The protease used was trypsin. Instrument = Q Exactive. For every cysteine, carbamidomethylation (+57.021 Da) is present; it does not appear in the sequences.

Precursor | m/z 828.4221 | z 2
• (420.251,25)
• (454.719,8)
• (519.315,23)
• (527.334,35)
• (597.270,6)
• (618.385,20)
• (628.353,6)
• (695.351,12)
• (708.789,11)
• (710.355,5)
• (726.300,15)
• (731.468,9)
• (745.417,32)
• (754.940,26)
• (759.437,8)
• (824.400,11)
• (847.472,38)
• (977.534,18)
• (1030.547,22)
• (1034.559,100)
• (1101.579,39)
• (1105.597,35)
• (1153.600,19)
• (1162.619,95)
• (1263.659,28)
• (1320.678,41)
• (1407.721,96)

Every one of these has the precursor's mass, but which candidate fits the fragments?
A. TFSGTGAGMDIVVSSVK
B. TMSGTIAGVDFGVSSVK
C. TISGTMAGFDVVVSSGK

Candidate A: TFSGTGAGMDIVVSSVK.

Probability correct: 0.99
Fragment matches:
1034.559  y10
1407.721  y15
1162.619  y12
1320.678  y14
1105.597  y11
1263.659  y13
420.251  y4
519.315  y5
618.385  y6
977.534  y9
731.468  y7